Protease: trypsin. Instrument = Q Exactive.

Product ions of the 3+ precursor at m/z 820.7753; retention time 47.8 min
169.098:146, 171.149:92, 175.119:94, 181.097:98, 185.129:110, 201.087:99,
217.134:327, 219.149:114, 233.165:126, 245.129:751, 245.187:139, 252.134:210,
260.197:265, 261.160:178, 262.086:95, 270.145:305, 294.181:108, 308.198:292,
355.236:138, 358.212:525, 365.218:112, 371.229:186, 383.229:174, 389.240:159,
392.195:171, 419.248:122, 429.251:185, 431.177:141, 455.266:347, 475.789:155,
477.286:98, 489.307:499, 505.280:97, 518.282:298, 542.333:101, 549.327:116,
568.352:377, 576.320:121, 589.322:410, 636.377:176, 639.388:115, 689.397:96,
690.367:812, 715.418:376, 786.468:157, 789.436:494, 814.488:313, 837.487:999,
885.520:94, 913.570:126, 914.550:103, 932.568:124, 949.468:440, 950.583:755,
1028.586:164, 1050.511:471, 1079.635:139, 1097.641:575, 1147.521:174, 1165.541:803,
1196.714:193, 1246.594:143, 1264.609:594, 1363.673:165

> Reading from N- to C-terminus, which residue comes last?
Lysine (K)

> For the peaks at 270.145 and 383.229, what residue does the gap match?
Observed difference: 113.084. Matching residue: leucine or isoleucine (L/I). Residue mass: 113.084.

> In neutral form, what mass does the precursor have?
It is 2459.304 Da, since (m/z − 1.00728) × 3 gives that value.

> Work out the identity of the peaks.
b2: 169.098
internal-AE: 201.087
internal-IF-CO: 233.165
b3-H2O: 252.134
y2: 260.197
internal-IF: 261.160
internal-TC(+57.02): 262.086
b3: 270.145
internal-LPP: 308.198
a4: 355.236
internal-PIF: 358.212
b4-H2O: 365.218
y3-H2O: 371.229
b4: 383.229
y3: 389.240
internal-TAEE: 431.177
internal-PPIF: 455.266
y4: 518.282
internal-PPIFL: 568.352
y5: 589.322
y6: 690.367
internal-PPIFLF: 715.418
y7: 789.436
b8: 837.487
b9-H2O: 932.568
y8: 949.468
y9: 1050.511
b10-H2O: 1079.635
b10: 1097.641
y10-H2O: 1147.521
y10: 1165.541
b11: 1196.714
y11-H2O: 1246.594
y11: 1264.609
y12: 1363.673

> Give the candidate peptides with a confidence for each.
APTLPPIFLFVVDTC(+57.02)VTAEELK [near certain]

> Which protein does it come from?
Protein transport protein SEC23 (M514_13949, A0A085NE30), residues 127 to 148 (not unique: other genes encoding it, 1).